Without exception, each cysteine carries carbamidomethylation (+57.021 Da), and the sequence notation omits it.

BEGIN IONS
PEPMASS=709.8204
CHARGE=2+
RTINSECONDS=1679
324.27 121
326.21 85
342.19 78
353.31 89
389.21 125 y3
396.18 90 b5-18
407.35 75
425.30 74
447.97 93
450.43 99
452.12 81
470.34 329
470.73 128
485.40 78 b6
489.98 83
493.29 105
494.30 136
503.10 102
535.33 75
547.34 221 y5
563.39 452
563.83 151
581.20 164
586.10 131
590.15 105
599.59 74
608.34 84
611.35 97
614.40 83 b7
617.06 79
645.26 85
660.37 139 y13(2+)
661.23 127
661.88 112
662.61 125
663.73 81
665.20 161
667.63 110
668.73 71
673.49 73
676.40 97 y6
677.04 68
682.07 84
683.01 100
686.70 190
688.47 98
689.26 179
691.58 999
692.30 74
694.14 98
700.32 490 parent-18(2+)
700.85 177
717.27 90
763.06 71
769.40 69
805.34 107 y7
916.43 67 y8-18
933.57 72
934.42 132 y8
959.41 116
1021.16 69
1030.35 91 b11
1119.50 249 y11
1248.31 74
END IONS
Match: VAEGGAEEEGTVDR
Confidence: 99%
Chemical formula: C56H91N17O26
Monoisotopic mass: 1417.6321 Da
Bond coverage: 7 of 13
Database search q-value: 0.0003
Observed mass: 1417.626 Da
Order not shown by the fragments: A2-E3, G4-A6, G10-T11, V12-R14

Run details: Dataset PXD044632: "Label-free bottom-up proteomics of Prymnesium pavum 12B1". Organism of origin: Prymnesium parvum. The sample: strain: 12B1; material: lyophilized cell pellet; extract: tryptic peptides (urea/SDS lysate). For digestion, trypsin was used. Fragmentation by CID; spectra measured on Orbitrap Fusion. Expect fragment mass errors of up to 0.5 m/z.